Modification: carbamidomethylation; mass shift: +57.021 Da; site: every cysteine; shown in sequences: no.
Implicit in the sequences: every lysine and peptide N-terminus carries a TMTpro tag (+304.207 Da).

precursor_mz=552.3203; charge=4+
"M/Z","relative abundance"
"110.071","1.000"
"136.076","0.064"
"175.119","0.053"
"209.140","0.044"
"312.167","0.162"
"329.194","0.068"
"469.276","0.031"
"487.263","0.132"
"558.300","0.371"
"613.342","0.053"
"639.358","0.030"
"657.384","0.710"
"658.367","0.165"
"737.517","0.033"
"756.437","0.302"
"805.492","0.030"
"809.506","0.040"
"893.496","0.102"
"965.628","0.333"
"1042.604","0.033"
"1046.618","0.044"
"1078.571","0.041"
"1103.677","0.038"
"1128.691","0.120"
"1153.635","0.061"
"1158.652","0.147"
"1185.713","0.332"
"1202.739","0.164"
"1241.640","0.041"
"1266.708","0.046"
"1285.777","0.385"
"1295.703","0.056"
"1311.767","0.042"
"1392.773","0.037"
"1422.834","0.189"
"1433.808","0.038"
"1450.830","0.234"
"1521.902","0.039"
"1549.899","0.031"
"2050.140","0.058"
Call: KLDYGQHVVAGTPGR
Confidence: 99%
Mods: only the fixed ones
Molecular formula: C86[13C]14H162N24[15N]4O27
Calculated monoisotopic mass: 2205.2515 Da
Mass error: +0.3 ppm
Share of listed intensity explained: 75%
Bonds covered: 11 of 14
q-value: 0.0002
Species: Rattus norvegicus
Observed mass: 2205.252 Da
Stretches of unproven order: L2-D3, G11-T12, P13-G14
Assignments: 110.071 imm H; 136.076 imm Y; 175.119 y1; 312.167 y3-NH3; 329.194 y3; 487.263 y5; 558.300 y6; 639.358 y7-H2O; 657.384 b6(2+); 737.517 b1; 756.437 y8; 893.496 y9; 965.628 b3; 1078.571 y11; 1128.691 b4; 1185.713 b5; 1241.640 y12; 1422.834 a7; 1433.808 b7-NH3; 1450.830 b7; 1521.902 a8; 1549.899 b8

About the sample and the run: Organism: Rattus norvegicus. The sample: material: hippocampus; time: young adult (8 weeks old at start); tmt mix: ethanol gavage and water gavage rats; fraction: 12. The proteins had been digested by trypsin. MS/MS acquired on Q Exactive HF.